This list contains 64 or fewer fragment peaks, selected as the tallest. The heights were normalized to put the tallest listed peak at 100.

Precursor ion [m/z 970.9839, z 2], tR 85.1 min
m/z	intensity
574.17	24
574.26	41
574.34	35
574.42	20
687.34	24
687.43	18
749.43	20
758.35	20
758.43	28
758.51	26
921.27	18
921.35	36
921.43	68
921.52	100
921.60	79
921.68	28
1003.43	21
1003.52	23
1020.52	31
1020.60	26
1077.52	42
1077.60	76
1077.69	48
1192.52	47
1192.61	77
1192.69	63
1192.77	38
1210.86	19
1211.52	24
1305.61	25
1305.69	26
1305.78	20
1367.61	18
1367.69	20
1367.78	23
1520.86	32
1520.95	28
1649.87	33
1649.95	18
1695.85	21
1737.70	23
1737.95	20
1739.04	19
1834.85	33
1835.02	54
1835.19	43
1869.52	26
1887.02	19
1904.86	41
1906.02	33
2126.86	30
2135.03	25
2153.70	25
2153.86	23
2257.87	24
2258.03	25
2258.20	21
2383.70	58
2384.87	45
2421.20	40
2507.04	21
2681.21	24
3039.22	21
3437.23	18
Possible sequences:
#1 YQETNLDGVYAIGDVVGK (confident, 99%)
Modifications: none; Elemental formula: C86H133N21O30; Calculated monoisotopic mass: 1939.9527 Da; Mass error: +0.3 ppm; Backbone bonds with an ion: 11 of 17; Neutral mass: 1939.953 Da; Residues the ladder does not order: Y1-Q2, T4-N5, G13-V16, G17-K18
Ion assignments: 574.26 y6, 687.34 y7, 749.43 b6, 758.43 y8, 921.27 b8, 921.52 y9, 1003.43 b9-NH3, 1020.60 y10, 1077.60 y11, 1192.61 y12, 1305.69 y13, 1367.78 b12, 1520.86 y15, 1649.87 y16, 1737.70 b16

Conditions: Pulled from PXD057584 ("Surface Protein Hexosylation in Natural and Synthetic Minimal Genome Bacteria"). The study's record names Mycoplasmoides genitalium G37 and Mycoplasma mycoides subsp. capri str. GM12. Sample details: strain: JCVI-Syn3A; material: membrane-enriched cell fraction; genotype: synthetic minimal genome; medium: SP4 medium with 3 mg/mL maltose; time: stationary phase; extract: trypsin/Lys-C digest, C18 cleanup. Cleavage enzyme: trypsin. These spectra were measured on LTQ Orbitrap Velos Pro. Fragments were measured at unit resolution, so match them within 0.5 m/z.